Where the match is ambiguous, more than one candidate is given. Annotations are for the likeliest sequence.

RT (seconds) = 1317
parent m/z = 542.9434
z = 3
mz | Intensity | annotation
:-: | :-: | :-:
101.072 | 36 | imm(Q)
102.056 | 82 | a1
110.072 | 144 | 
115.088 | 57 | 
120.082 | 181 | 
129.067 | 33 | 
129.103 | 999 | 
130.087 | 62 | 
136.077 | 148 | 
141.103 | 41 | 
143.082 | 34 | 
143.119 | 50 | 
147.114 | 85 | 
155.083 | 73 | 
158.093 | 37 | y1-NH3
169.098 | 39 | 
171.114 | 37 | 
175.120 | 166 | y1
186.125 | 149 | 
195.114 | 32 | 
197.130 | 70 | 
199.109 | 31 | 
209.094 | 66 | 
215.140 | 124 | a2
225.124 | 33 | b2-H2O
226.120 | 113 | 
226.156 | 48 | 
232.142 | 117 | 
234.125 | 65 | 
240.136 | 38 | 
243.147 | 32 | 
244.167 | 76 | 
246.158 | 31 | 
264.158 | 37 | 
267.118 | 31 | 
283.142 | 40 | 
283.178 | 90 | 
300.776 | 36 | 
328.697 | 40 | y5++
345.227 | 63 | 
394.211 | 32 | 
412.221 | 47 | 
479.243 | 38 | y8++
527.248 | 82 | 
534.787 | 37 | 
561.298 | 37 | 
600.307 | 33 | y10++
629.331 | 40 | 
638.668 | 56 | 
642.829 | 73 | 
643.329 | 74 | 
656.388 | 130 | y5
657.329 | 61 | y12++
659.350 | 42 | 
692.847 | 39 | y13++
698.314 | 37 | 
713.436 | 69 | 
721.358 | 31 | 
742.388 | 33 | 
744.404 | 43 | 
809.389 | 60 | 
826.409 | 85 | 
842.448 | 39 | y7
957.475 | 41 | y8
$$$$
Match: ELAGGLEDGEPQQKR
Assignment confidence: almost certain, 99%
Modified residues: none | Elemental formula: C67H111N21O26 | Calculated monoisotopic mass: 1625.8009 Da | Bonds covered: 7 of 14 | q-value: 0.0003 | Observed mass: 1625.808 Da

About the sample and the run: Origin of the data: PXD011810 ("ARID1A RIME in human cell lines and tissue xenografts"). Sample organism: Homo sapiens. Sample conditions: treatment: BRG1 immunoprecipitation; extract: chromatin-bound proteins (RIME); method: Q Exactive HF, data-dependent MS2, label-free. Proteolytic enzyme: trypsin. Spectra were acquired by HCD fragmentation.